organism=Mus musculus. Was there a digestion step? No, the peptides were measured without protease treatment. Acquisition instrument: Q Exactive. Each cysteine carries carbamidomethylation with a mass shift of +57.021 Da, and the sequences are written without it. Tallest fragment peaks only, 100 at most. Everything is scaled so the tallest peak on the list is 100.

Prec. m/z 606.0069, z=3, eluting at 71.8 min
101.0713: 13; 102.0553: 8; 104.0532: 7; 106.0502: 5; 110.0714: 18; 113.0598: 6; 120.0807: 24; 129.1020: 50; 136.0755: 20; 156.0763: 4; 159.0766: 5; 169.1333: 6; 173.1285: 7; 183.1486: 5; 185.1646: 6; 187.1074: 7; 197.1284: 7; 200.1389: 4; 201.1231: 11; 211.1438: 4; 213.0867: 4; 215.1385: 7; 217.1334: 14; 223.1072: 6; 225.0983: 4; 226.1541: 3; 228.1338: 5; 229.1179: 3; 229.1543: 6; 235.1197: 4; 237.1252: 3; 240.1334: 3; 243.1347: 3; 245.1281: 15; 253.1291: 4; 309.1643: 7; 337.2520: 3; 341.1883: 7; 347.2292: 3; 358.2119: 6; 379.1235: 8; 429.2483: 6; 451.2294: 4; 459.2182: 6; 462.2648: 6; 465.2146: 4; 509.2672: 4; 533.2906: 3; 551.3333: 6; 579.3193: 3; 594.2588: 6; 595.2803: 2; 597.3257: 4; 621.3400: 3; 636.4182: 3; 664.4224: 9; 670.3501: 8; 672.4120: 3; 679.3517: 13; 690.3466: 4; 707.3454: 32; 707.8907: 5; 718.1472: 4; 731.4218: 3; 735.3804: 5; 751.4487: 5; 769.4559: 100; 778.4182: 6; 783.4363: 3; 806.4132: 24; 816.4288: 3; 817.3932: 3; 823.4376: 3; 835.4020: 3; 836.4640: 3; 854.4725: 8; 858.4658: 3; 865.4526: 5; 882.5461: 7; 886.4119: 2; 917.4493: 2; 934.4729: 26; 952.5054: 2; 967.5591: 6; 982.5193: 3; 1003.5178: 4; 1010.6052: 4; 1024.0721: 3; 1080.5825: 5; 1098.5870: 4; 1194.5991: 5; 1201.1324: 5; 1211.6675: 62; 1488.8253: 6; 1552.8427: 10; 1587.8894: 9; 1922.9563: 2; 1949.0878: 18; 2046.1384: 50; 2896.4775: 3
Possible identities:
* AAGHQELVQIPSRPLLS, probability 99%
PTMs: none
Theoretical neutral mass: 1815.0003 Da
Error: -0.8 ppm
Explained intensity: 33%
Bond coverage: 8 of 16
From protein: Mitotic interactor and substrate of PLK1 (Misp, Q9D279)
Location: 285-301
Protein's organism: Mus musculus
Order not shown by the fragments: A1-Q5, S12-L16
Marked peaks: 106.0502 = y1, 672.4120 = y6, 769.4559 = y7, 882.5461 = y8, 1010.6052 = y9, 465.2146 = b5, 594.2588 = b6, 707.3454 = b7, 806.4132 = b8, 934.4729 = b9, 201.1231 = y2-H2O, 751.4487 = y7-H2O, 731.4218 = y13-H2O²⁺, 917.4493 = b9-NH3, 679.3517 = a7, 778.4182 = a8, 551.3333 = internal PSRPL, 101.0713 = imm(Q), 102.0553 = imm(E), 110.0714 = imm(H)